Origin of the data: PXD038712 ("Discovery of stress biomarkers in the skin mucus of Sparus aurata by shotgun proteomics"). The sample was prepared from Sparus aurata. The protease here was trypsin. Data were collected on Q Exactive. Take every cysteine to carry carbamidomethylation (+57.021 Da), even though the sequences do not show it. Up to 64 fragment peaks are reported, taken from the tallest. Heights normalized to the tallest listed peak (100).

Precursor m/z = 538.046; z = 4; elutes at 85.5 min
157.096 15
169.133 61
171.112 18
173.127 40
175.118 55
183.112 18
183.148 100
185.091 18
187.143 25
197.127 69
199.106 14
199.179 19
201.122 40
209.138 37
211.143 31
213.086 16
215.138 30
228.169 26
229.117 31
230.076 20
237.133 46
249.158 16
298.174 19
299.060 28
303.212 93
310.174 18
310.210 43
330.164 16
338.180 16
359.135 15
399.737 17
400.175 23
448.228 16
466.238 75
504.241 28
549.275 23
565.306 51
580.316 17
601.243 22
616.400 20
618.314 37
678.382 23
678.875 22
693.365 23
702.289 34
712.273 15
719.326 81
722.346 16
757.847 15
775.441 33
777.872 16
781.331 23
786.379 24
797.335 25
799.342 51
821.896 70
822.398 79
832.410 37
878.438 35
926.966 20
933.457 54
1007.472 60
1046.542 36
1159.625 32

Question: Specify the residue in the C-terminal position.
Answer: Arginine, symbol R.

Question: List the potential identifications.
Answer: HVTQVQTPVLLTLGEDDKR [99%]

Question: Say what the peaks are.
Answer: 175.118 y1, 209.138 a2, 237.133 b2, 298.174 int. TPV, 303.212 y2, 310.210 int. PVL, 338.180 b3, 448.228 b4-18, 466.238 b4, 565.306 b5, 580.316 y10^2, 678.382 y12^2, 693.365 b6, 719.326 y6, 832.410 y7, 933.457 y8, 1046.542 y9, 1159.625 y10

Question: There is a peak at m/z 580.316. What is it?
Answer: m/z 580.316 is assigned as y10^2, that is, the last 10 residues (LLTLGEDDKR), charge 2+.

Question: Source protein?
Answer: Acylamino-acid-releasing enzyme (apeh, A0A671UZN5), residues 679 to 697.

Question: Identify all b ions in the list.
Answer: b2, b3, b4, b5 and b6.